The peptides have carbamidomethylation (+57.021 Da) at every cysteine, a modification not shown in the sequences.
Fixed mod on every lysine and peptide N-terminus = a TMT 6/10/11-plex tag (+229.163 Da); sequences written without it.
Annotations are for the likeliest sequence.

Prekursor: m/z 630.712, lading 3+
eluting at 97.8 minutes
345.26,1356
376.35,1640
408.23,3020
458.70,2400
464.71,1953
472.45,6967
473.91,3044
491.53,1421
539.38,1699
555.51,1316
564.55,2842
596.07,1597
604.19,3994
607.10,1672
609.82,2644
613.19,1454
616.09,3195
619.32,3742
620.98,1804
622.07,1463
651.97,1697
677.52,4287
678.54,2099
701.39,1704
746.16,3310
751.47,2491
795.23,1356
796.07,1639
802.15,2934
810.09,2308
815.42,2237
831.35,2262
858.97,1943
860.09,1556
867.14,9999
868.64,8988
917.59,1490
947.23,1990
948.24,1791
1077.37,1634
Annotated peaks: 746.16 [y11^2]; 408.23 [b4^2]; 472.45 [b5^2 +E]; 564.55 [b7^2 +PS]; 620.98 [b8^2 +L]; 677.52 [b9^2 +I]; 858.97 [b12^2 +FTN]; 555.51 [b7-H2O^2]
Candidate: AVGKEPSLIFTNR
Estimated confidence: confident, 99%
Theoretical neutral mass: 1889.1140 Da | Intensity explained: 24% | Observed mass: 1889.114 Da | Stretches of unproven order: A1-V2, G3-K4, P6-S7, F10-N12

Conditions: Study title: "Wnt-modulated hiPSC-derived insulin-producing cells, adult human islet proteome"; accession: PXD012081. Species: Homo sapiens. The sample: run type: fraction series; material: hiPSC-derived pancreatic endocrine cells and adult pancreatic islets (mixed in TMT pool); extract: basic pH reversed-phase peptide fraction. The digestion used trypsin. MS instrument: Orbitrap Fusion | fragmentation: CID. Fragment masses are of low resolution, good to about 0.5 m/z.